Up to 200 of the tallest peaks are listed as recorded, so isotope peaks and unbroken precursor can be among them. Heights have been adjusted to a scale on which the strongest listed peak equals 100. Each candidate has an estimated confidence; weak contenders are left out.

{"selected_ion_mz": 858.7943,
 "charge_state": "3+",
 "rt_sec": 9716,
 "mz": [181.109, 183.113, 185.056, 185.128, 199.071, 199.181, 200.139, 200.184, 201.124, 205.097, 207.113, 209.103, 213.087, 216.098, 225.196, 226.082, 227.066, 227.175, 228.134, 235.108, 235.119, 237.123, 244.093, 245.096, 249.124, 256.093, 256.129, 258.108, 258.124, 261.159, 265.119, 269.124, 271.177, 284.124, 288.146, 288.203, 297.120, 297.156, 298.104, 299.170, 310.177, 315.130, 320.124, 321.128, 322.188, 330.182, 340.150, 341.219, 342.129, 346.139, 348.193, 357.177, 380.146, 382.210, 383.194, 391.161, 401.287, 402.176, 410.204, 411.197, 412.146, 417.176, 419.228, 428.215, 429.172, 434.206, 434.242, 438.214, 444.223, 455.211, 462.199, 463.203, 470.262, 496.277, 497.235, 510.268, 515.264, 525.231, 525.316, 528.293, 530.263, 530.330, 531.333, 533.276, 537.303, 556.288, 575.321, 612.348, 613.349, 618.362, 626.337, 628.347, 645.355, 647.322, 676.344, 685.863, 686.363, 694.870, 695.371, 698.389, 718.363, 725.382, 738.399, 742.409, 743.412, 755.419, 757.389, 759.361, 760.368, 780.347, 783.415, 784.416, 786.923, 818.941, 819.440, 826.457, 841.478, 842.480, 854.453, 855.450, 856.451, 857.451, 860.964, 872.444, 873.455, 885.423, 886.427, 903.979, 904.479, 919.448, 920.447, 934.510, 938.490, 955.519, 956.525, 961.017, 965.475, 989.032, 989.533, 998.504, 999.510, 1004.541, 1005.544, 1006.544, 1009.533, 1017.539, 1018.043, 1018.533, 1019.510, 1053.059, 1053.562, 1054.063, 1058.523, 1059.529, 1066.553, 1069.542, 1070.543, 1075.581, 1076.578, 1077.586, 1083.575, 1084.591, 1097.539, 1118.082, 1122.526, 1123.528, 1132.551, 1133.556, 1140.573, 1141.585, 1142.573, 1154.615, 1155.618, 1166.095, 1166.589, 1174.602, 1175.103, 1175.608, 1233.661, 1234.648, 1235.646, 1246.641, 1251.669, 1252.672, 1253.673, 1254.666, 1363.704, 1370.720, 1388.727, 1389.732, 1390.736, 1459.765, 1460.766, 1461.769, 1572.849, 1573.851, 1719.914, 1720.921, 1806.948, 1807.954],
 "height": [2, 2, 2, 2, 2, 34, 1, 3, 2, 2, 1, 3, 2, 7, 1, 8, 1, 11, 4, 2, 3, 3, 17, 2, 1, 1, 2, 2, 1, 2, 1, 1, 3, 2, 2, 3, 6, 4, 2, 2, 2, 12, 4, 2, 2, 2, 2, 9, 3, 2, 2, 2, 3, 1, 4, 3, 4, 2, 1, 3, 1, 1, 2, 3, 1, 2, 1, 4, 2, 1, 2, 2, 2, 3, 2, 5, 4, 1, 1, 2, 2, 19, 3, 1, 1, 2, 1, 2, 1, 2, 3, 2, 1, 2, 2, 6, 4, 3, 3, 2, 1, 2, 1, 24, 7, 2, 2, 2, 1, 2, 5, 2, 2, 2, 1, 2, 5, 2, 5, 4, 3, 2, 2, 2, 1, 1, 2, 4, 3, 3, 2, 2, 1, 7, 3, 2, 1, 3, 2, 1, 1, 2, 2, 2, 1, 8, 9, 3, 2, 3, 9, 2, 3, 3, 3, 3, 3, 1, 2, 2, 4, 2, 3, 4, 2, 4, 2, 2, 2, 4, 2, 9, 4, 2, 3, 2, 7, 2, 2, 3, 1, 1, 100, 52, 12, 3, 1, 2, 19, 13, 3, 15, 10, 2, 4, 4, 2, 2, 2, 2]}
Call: LINEAGGLSFLAHPAQNVPDEILR
Confidence: 0.99
Also possible: none close
Modified residues: none | Precursor mass error: +0.3 ppm | Bonds covered: 20 of 23 | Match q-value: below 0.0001
Assigned peaks:
181.109,internal AH-CO
183.113,internal LS-H2O
185.128,internal LA
199.181,a2
200.139,internal IN-CO
200.184,a2 isotope
201.124,internal LS
207.113,internal SF-CO
209.103,internal AH
213.087,internal PD
216.098,internal NE-CO
226.082,internal NE-H2O
227.175,b2
228.134,internal IN
235.108,internal SF
235.119,internal HP
244.093,internal NE
245.096,internal NE isotope
258.108,internal EAG
261.159,internal FL
271.177,y2-NH3
288.203,y2
297.120,internal NEA-H2O
297.156,internal PAQ
299.170,internal AGGL
315.130,internal NEA
322.188,internal LAH
330.182,internal LSF-H2O
341.219,b3
342.129,internal PDE
348.193,internal LSF
357.177,internal INE
401.287,y3
411.197,internal PAQN
419.228,internal SFLA
428.215,internal INEA
455.211,internal PDEI
470.262,b4
510.268,internal PAQNV
530.330,y4
531.333,y4 isotope
626.337,y11 2+
645.355,y5
685.863,y12-H2O 2+
686.363,y12-H2O 2+ isotope
694.870,y12 2+
695.371,y12 2+ isotope
725.382,y6-NH3
742.409,y6
743.412,y6 isotope
786.923,y14 2+
841.478,y7
842.480,y7 isotope
903.979,y16 2+
904.479,y16 2+ isotope
938.490,y8-NH3
955.519,y8
956.525,y8 isotope
989.032,y18 2+
989.533,y18 2+ isotope
1017.539,y19 2+
1018.043,y19 2+ isotope
1053.059,y20 2+
1066.553,y9-NH3
1083.575,y9
1154.615,y10
1155.618,y10 isotope
1166.095,y22-NH3 2+
1166.589,y22-NH3 2+ isotope
1174.602,y22 2+
1233.661,y11-H2O
1234.648,y11-NH3
1235.646,y11-NH3 isotope
1251.669,y11
1252.672,y11 isotope
1253.673,y11 2nd isotope
1254.666,y11 3rd isotope
1370.720,y12-H2O
1388.727,y12
1389.732,y12 isotope
1390.736,y12 2nd isotope
1459.765,y13
1460.766,y13 isotope
1461.769,y13 2nd isotope
1572.849,y14
1573.851,y14 isotope
1719.914,y15
1720.921,y15 isotope
1806.948,y16
1807.954,y16 isotope

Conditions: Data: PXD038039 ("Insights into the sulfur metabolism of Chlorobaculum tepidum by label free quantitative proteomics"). Source species: Chlorobaculum tepidum TLS. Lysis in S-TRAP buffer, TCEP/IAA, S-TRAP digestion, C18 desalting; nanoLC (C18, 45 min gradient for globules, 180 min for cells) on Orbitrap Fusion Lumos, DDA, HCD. Sample conditions: material: whole cell lysate; time: 40 hours post incubation. Proteins were proteolysed with trypsin. Fragmentation was carried out by HCD.